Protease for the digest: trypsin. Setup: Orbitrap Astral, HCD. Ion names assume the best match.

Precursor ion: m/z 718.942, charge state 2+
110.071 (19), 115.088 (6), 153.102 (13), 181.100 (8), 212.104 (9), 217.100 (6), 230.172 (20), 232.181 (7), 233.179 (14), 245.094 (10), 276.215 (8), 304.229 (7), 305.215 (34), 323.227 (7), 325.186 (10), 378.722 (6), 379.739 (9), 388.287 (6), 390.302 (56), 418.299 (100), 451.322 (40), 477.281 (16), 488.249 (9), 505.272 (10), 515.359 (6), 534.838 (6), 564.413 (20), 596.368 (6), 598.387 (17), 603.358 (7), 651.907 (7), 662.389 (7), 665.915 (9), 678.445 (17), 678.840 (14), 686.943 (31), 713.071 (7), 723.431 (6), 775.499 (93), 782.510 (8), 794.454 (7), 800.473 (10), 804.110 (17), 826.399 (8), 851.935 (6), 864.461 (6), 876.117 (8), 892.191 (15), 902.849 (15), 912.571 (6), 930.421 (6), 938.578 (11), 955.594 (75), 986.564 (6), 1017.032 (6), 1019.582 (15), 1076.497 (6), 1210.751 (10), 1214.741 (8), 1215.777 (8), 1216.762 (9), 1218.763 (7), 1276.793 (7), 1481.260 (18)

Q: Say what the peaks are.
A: 451.322 y1; 564.413 y2; 678.445 y3; 775.499 y4; 1019.582 y6; 418.299 b1; 515.359 b2; 662.389 b3; 986.564 b6; 379.739 y4-NH3²⁺; 955.594 y6-CH4SO; 598.387 b3-CH4SO; 390.302 a1; 686.943 precursor-CH4SO²⁺; 325.186 int(PNL); 305.215 intact tag

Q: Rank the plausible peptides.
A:
#1 [TMTpro]-LPM[Oxidation]PNLK[TMTpro] (very high)

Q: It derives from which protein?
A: Methanethiol oxidase (SELENBP1, Q13228), residues 63 to 69.

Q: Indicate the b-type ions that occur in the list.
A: b1, b2, b3 and b6.